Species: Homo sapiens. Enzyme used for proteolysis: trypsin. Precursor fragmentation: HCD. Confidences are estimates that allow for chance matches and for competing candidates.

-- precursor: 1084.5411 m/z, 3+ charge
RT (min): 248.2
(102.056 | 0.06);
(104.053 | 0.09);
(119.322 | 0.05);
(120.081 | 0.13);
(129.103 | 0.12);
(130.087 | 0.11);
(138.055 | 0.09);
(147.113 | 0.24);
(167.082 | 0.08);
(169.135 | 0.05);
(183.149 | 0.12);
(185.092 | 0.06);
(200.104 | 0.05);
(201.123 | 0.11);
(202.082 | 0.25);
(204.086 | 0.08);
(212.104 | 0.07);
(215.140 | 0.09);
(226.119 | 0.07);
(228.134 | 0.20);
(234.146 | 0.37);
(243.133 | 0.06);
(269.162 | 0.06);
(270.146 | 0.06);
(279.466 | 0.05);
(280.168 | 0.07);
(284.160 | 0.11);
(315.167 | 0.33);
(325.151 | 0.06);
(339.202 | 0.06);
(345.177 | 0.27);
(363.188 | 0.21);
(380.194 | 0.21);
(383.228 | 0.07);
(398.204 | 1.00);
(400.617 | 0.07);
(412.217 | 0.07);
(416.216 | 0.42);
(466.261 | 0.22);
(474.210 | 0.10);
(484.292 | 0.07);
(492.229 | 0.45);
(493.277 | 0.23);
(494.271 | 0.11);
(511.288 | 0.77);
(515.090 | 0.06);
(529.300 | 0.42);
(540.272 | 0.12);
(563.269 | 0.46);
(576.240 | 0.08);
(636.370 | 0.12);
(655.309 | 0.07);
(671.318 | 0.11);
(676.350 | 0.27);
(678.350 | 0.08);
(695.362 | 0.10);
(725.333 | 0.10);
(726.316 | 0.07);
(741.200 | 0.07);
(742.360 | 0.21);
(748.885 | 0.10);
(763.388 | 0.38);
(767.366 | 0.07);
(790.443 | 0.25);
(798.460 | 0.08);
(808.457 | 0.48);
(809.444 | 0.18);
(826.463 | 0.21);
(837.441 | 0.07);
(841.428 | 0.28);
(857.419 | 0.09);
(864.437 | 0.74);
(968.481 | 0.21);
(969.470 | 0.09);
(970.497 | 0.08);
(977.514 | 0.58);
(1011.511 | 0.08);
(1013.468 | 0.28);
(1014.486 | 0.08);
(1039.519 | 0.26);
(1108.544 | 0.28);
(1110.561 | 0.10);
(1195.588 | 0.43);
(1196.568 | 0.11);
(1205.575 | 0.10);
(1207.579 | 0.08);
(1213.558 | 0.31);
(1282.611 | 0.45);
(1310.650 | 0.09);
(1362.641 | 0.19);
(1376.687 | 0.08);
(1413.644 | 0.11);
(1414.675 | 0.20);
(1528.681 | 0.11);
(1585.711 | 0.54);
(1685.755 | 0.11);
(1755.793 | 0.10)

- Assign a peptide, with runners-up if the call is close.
  1) NSLTLPSIPAGISNMAVGDMSSMLTSLAEESK | confident, 99%

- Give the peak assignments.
  * 102.056 = immonium E
* 104.053 = immonium M
* 129.103 = y1-18
* 130.087 = y1-17
* 147.113 = y1
* 167.082 = internal-PS-18
* 185.092 = internal-PS
* 201.123 = internal-SL
* 202.082 = b2
* 215.140 = internal-LT
* 226.119 = internal-PAG
* 228.134 = internal-AVG
* 234.146 = y2
* 315.167 = b3
* 339.202 = internal-IPAG
* 345.177 = y3-18
* 363.188 = y3
* 398.204 = b4-18
* 416.216 = b4
* 474.210 = y4-18
* 492.229 = y4
* 511.288 = b5-18
* 529.300 = b5
* 563.269 = y5
* 676.350 = y6
* 695.362 = b7-18
* 763.388 = y7
* 808.457 = b8-18
* 809.444 = b8-17
* 826.463 = b8
* 864.437 = y8
* 977.514 = y9
* 1108.544 = y10
* 1195.588 = y11
* 1213.558 = y24(2+)
* 1282.611 = y12
* 1413.644 = y13
* 1528.681 = y14
* 1585.711 = y15
* 1755.793 = y17

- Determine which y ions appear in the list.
  y1, y2, y3, y4, y5, y6, y7, y8, y9, y10, y11, y12, y13, y14, y15, y17 and y24.